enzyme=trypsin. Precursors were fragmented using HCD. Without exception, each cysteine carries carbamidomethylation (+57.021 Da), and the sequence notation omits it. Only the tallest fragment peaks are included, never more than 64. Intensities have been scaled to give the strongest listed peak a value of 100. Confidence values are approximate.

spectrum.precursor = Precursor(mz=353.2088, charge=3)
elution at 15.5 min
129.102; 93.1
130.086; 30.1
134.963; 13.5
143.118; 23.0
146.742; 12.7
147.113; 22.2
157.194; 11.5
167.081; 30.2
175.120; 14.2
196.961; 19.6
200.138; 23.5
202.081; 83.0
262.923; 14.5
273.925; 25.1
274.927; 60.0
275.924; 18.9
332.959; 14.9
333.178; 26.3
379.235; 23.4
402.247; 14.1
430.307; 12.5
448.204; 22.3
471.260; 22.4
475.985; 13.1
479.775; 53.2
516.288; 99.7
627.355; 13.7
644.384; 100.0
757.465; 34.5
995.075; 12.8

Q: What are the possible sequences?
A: VSNIKNNLR
Chance of being right: 0.99
Competing matches: none

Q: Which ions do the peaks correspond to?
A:
- y5, 644.384
- y4, 516.288
- y8 2+, 479.775
- y6, 757.465
- y6 2+, 379.235
- y8-NH3 2+, 471.260
- y1, 175.120
- y3, 402.247
- y5-NH3, 627.355

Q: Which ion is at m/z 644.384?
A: m/z 644.384 is identified as y5, representing the last 5 residues (KNNLR), charge 1+.

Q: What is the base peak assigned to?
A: m/z 644.384 corresponds to y5, i.e. the last 5 residues (KNNLR), charge 1+.

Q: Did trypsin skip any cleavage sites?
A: 1 (after K5).